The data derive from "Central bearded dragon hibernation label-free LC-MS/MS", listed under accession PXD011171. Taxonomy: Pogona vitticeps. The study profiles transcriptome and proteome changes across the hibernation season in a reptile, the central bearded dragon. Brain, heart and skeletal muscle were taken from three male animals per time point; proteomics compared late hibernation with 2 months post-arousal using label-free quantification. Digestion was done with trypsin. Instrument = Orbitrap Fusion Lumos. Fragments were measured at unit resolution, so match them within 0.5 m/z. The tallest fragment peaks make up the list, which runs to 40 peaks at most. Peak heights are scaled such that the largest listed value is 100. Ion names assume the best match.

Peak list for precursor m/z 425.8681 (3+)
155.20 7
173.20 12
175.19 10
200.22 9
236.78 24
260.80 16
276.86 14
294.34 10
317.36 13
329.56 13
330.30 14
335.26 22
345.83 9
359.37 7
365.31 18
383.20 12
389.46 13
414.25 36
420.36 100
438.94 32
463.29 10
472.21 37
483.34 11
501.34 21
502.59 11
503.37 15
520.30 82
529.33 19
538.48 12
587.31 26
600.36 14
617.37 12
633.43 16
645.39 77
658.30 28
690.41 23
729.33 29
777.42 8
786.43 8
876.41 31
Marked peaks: 175.19 (y1); 335.26 (y2); 472.21 (y3); 236.78 (y3++); 587.31 (y4); 294.34 (y4++); 658.30 (y5); 729.33 (y6); 365.31 (y6++); 876.41 (y7); 438.94 (y7++); 538.48 (y9++); 359.37 (y9+++); 600.36 (b6-H2O); 786.43 (b8-H2O); 173.20 (a2); 383.20 (b4-NH3 or y10+++); 529.33 (b5-H2O or y9-H2O++)
Putative peptide: EAAKFAADHC[+57.0215]R (prob. 0.99)
Modified residues: carbamidomethylation on C10 | Theoretical neutral mass: 1274.5826 Da | Precursor mass error: -0.1 ppm | Intensity explained: 40% | Cleavages seen: 8 of 10 | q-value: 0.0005 | Source protein: Pyruvate dehydrogenase E1 component subunit alpha (PDHA1, A0A6J0TCX5) | Protein's organism: Pogona vitticeps | Order not shown by the fragments: E1-A2, A3-K4